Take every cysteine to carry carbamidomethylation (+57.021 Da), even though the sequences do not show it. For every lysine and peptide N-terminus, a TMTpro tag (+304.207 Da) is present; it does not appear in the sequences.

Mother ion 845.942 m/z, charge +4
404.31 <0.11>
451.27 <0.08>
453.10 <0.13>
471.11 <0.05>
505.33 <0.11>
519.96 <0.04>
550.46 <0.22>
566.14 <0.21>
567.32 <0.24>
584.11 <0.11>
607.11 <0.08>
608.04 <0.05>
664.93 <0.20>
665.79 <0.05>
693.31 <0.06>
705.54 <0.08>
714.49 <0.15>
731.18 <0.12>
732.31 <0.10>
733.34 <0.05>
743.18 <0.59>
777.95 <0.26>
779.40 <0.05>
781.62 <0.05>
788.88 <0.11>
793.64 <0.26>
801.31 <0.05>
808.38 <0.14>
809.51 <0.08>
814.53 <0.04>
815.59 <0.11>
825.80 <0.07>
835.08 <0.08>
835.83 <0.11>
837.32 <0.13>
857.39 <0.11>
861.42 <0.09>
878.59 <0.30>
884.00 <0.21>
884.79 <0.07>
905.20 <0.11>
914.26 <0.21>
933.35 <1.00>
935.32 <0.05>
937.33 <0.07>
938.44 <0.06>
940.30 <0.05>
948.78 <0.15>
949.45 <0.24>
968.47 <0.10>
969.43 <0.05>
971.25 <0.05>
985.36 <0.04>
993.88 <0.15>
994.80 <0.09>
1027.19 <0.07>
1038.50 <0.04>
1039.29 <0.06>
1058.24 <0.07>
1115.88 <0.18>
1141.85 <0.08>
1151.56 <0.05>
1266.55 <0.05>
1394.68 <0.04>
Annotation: y11^2+ 743.18, y12^2+ 793.64, b14^2+ 949.45, y7^2+ 550.46, y14^2+ 914.26, y9^2+ 664.93, y17^2+ 1115.88, y10^2+ 714.49, y15^2+ 993.88, y4 808.38, b2 505.33, b1 404.31, y13^2+ 857.39, y14-H2O^2+ 905.20, y19^3+ 815.59, b15-H2O^2+ 968.47, b18^2+ 1141.85, y1 451.27, y4 isotope 809.51, b16^2+ 1027.19, y16^2+ 1058.24, b6 937.33, b9 1266.55, b8 1151.56, b10 1394.68, b7 1038.50
Suggested sequence: VTPN[+0.9840]GYTLDQCIQTGVDNPGHPFIK
Probability correct: 90%
Runners-up: nothing close
Mods: deamidation on N4; Chemical formula: C138[13C]14H236N34[15N]4O46S; Calculated monoisotopic mass: 3379.7368 Da; Cleavages seen: 16 of 24; Source protein: Creatine kinase S-type, mitochondrial (CKMT2, P17540); Residues: 80-104; Organism: Homo sapiens

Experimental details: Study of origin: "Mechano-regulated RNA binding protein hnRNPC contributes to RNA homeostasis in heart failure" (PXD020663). Species: Homo sapiens. Proteolytic enzyme: trypsin. Mass spectrometer Orbitrap Fusion Lumos, fragmentation CID. Low-resolution MS/MS; allow 0.5 m/z on fragment masses.